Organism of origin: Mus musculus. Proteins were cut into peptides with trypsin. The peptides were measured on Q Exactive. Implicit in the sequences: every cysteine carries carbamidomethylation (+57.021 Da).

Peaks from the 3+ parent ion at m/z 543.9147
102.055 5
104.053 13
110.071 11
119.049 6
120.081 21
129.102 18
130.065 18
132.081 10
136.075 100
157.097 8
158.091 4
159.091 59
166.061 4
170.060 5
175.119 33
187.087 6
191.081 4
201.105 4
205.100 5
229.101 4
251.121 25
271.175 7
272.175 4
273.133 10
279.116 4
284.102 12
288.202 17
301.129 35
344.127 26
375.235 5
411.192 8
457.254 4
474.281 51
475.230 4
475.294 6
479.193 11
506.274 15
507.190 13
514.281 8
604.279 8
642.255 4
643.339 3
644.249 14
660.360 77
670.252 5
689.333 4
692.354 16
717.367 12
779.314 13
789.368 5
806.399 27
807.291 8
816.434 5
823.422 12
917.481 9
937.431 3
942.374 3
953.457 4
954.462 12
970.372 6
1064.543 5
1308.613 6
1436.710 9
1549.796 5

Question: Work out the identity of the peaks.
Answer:
- imm. Y, 136.075
- y4, 660.360
- imm. W, 159.091
- y3, 474.281
- b2, 301.129
- y1, 175.119
- y5-NH3, 806.399
- internal PMD, 344.127
- y2, 288.202
- b5, 644.249
- internal PMDY, 507.190
- imm. M, 104.053
- y5, 823.422
- imm. H, 110.071
- a2, 273.133
- y2-NH3, 271.175
- b7, 970.372
- internal PMDYY, 670.252
- y1-NH3, 158.091
- internal PM-CO, 201.105
- y3-NH3, 457.254
- internal PM, 229.101
- a7, 942.374
- y4-NH3, 643.339

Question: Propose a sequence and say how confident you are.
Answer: YHPMDYYWWLR (0.99)
Probable co-eluting peptide: MFNWMVTR, 2+, precursor 542.76. Ions: b2 279.116, y3 375.235, y4 506.274, y5 692.354, y7 953.457